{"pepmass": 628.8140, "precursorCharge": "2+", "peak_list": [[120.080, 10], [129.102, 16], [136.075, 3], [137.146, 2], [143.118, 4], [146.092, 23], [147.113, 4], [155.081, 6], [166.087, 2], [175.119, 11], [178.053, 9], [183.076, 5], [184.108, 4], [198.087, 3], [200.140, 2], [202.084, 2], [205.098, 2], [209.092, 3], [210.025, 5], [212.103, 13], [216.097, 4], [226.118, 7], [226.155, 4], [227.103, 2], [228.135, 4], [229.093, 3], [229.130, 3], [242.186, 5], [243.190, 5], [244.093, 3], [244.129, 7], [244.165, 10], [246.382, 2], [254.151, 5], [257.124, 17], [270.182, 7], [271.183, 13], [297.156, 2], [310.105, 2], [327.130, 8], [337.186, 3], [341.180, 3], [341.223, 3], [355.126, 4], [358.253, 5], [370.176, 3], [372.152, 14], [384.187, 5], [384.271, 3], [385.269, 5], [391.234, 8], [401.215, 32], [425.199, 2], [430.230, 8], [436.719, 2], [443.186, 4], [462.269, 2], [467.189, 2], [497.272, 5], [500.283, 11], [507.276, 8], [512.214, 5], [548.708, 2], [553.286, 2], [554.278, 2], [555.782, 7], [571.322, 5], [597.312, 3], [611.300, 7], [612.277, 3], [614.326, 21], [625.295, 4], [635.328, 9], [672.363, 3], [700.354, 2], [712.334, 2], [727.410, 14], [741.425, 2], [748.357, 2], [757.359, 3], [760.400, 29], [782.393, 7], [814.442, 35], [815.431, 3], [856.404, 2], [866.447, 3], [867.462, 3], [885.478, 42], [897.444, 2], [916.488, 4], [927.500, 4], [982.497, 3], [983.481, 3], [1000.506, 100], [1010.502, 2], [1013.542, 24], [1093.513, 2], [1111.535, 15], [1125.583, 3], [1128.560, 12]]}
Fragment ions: y1 at 175.119 | y3 at 401.215 | y4 at 500.283 | y5 at 614.326 | y6 at 727.410 | y7 at 814.442 | y8 at 885.478 | y9 at 1000.506 | y10 at 1128.560 | b2 at 257.124 | b3 at 372.152 | b4 at 443.186 | y3-NH3 at 384.187 | y8-H2O at 867.462 | y9-H2O at 982.497 | y9-NH3 at 983.481 | y10-NH3 at 1111.535 | y10-H2O++ at 555.782 | b3-NH3 at 355.126 | b5-H2O at 512.214 | b6-H2O at 625.295 | a2 at 229.130 | internal LN-CO at 200.140 | internal PE-H2O at 209.092 | internal QD-CO at 216.097 | internal PE at 227.103 | internal LN at 228.135 | internal QD at 244.093
Proposed sequence: [Carbamidomethyl]-AQDASLNVPER
P(correct): 0.85
Modifications: carbamidomethylation on the N-terminus | Chemical formula: C51H85N17O20 | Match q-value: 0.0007 | Protein: Myb-binding protein 1A (Mybbp1a, Q7TPV4) | Stretches of unproven order: P9-E10

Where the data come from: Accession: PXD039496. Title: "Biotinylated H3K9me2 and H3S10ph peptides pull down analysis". Species sampled: Mus musculus. The sample: strain: EGFP-SSC cell line; material: spermatogonial stem cell lysate; treatment: H3K9me2 peptide bait; time: 48 h differentiation co-culture; extract: biotin-streptavidin peptide pull-down, on-bead digest. For digestion, trypsin was used. Run on Orbitrap Fusion Lumos. Where isotope peaks gave a fragment's charge, it was converted to its singly charged m/z.